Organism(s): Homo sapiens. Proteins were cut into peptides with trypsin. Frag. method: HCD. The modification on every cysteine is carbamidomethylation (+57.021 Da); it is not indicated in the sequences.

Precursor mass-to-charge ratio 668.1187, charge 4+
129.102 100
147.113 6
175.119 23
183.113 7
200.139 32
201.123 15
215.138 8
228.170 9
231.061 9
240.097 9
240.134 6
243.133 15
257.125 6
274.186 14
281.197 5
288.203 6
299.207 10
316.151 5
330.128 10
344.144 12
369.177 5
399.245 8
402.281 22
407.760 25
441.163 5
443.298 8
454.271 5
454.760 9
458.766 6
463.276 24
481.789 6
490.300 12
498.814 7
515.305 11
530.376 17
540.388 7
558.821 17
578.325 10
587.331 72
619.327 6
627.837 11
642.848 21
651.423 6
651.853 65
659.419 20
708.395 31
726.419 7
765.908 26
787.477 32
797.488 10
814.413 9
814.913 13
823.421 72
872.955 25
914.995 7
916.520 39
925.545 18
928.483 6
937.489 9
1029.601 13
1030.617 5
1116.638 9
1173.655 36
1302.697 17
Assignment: AKVKLEQQVDDLEGSLEQEKKVR
P(correct): 99%
Also possible: none close
Modified residues: none | Explained intensity: 79% | Neutral mass: 2668.446 Da | Order taken from the database: A1-K2, K4-L5, E6-Q7
Peaks accounted for:
* 175.119 = y(1)
* 183.113 = b(2)-NH3
* 200.139 = b(2)
* 201.123 = internal SL
* 215.138 = internal LE-CO
* 228.170 = internal KV
* 231.061 = internal DD
* 243.133 = internal LE
* 257.125 = internal QQ
* 274.186 = y(2)
* 281.197 = b(3)-H2O
* 299.207 = b(3)
* 330.128 = internal VDD
* 344.144 = internal DDL
* 399.245 = b(7)++
* 402.281 = y(3)
* 454.271 = b(8)-H2O++
* 454.760 = b(8)-NH3++
* 458.766 = y(7)++
* 463.276 = b(8)++
* 515.305 = y(8)++
* 530.376 = y(4)
* 540.388 = b(5)
* 558.821 = y(9)++
* 578.325 = y(10)-H2O++
* 587.331 = y(10)++
* 619.327 = b(11)-NH3++
* 627.837 = b(11)++
* 642.848 = y(11)-H2O++
* 651.423 = b(6)-H2O
* 651.853 = y(11)++
* 659.419 = y(5)
* 708.395 = y(12)++
* 765.908 = y(13)++
* 787.477 = y(6)
* 797.488 = b(7)
* 814.413 = y(14)-H2O++
* 814.913 = y(14)-NH3++
* 823.421 = y(14)++
* 872.955 = y(15)++
* 916.520 = y(7)
* 925.545 = b(8)
* 1029.601 = y(8)
* 1116.638 = y(9)
* 1173.655 = y(10)
* 1302.697 = y(11)